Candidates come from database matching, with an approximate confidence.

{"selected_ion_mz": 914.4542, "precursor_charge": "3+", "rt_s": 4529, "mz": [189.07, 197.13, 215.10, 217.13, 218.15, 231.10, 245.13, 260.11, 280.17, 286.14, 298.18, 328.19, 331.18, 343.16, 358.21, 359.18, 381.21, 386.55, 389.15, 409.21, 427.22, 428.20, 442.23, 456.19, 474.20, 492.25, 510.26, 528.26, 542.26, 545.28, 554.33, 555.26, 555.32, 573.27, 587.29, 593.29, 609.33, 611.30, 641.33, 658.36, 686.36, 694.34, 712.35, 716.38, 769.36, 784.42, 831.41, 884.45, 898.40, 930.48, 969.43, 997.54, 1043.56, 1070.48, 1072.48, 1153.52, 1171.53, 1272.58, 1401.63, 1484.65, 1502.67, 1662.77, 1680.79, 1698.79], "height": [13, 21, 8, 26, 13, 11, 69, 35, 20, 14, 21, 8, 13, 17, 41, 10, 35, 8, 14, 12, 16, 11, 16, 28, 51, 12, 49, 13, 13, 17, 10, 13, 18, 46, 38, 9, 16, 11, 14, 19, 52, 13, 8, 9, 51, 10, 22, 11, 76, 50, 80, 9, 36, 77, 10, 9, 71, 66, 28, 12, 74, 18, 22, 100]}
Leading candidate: MGAVDVIPFIPVTETTTAEC[Carbamidomethyl]VEYAK
ID confidence: 99%
Alternatives: none in contention
Mods: carbamidomethylation on C20 | Calculated monoisotopic mass: 2740.3340 Da | Precursor mass error: +2.5 ppm | Matched intensity: 85% | Cleavages seen: 20 of 24 | Protein match: glutamate formimidoyltransferase (ftcD, A0A0B7GVZ6) | Residues: 84-108 | Neutral mass: 2740.341 Da
Peak identities:
- y(15), 1698.79
- y(8), 969.43
- y(9), 1070.48
- y(7), 898.40
- y(13), 1502.67
- y(10), 1171.53
- PF internal, 245.13
- y(11), 1272.58
- b(7), 686.36
- y(6), 769.36
- b(5), 474.20
- b(9), 930.48
- y(4), 510.26
- b(6), 573.27
- IPF internal, 358.21
- b(10), 1043.56
- y(3), 381.21
- b(3), 260.11
- b(5)-H2O, 456.19
- y(12), 1401.63
- PF-CO internal, 217.13
- y(15)-H2O, 1680.79
- PVT internal, 298.18
- PV internal, 197.13
- PVT-H2O internal, 280.17
- a(7), 658.36
- a(6), 545.28
- GAVD internal, 343.16
- PVTE internal, 427.22
- y(5), 609.33
- AVD internal, 286.14
- EC[Carbamidomethyl]V internal, 389.15
- y(2), 218.15
- a(4), 331.18
- b(6)-H2O, 555.26
- PVTET internal, 528.26
- b(2), 189.07
- y(13)-H2O, 1484.65
- y(4)-H2O, 492.25
- TE internal, 231.10
- PFIPV internal, 554.33
- b(4), 359.18
- y(10)-H2O, 1153.52
- VD internal, 215.10
- DVI internal, 328.19

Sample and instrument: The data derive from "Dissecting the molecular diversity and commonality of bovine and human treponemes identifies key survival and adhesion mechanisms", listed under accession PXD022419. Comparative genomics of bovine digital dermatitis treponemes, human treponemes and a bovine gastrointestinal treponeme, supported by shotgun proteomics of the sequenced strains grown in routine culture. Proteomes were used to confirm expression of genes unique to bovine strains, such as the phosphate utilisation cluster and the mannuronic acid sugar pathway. Experimental condition: organism: Treponema phagedenis; material: cell pellet. Protein cleavage by trypsin. MS instrument: Q Exactive.